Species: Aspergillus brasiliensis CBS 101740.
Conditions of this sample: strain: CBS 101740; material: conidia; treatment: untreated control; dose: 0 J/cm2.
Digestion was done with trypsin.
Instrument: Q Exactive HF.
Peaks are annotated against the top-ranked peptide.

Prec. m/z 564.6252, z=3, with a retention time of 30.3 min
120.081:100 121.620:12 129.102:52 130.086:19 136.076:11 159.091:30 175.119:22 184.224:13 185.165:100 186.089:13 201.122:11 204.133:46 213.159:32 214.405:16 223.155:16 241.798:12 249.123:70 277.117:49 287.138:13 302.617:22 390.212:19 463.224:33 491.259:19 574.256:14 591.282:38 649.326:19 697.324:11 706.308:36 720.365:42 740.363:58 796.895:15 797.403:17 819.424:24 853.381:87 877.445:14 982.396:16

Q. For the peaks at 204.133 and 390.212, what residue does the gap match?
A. The residue matching the gap of 186.079 is tryptophan (W), residue mass 186.079.

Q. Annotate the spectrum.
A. a2 185.165 | y1-H2O 129.102 | y2 204.133 | y7 720.365 | b2 213.159 | immonium W 159.091 | y4 491.259 | y1-NH3 130.086 | y6 649.326 | y3 390.212 | y15^2 iso1 797.403 | y15^2 796.895

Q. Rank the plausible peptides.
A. VLSTDNDKVASATWGK
Conf.: secure
Runners-up: none

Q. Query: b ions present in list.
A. b2.

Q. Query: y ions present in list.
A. y2, y3, y4, y6, y7 and y15.

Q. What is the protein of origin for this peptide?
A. Eukaryotic translation initiation factor 3 subunit E (INT6, A0A1L9UX28), residues 181 to 196.

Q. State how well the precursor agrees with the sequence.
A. With a calculated m/z of 564.6248, the error comes to +0.7 ppm.